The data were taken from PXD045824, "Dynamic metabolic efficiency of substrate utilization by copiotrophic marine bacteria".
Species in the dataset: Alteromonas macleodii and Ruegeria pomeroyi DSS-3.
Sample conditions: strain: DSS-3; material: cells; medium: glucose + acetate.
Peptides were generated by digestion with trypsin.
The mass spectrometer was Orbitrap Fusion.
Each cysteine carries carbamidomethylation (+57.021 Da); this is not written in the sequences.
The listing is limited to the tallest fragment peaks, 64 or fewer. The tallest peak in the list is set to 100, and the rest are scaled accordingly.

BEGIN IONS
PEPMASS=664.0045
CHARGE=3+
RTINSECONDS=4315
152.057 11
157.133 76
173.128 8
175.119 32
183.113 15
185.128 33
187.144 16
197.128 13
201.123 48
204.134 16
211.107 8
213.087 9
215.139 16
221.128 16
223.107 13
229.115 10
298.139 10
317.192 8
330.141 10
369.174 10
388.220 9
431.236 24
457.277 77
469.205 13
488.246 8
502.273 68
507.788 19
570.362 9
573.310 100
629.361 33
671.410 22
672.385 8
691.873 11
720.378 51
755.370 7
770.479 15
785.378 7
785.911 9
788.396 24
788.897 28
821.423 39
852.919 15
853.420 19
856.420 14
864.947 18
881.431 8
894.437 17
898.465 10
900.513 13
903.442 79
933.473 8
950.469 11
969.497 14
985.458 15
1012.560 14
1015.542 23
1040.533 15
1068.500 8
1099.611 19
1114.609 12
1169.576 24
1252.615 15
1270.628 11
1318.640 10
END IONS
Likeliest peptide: ALTETRPEAAETFAANAAR
Reliability: near certain, 99%
Modifications: none
Molecular formula: C84H136N26O30
Calculated mass: 1988.9916 Da
Share of listed intensity explained: 59%
Backbone bonds with an ion: 14 of 18
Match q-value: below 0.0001
Protein: Manganese ABC transporter, periplasmic protein (sitA, Q5LN46)
Protein's organism: Ruegeria pomeroyi
Order not fixed by the main ion series: A1-L2, T5-R6, P7-E8
Ions assigned: 573.310 (y_6), 903.442 (y_17++), 157.133 (a_2), 502.273 (y_5), 720.378 (y_7), 821.423 (y_8), 185.128 (b_2), 175.119 (y_1), 788.897 (y_15++ isotope), 1169.576 (b_11), 788.396 (y_15++), 431.236 (y_4), 853.420 (y_16++ isotope), 894.437 (y_17-H2O++), 187.144 (LT-CO internal), 215.139 (LT internal), 852.919 (y_16++), 1040.533 (b_10), 1252.615 (b_12-H2O), 969.497 (b_9), 197.128 (LT-H2O internal), 950.469 (y_9), 1270.628 (b_12), 298.139 (PEA internal), 898.465 (b_8), 369.174 (PEAA internal), 1318.640 (y_13), 488.246 (TETR internal), 317.192 (y_3), 881.431 (b_8-NH3)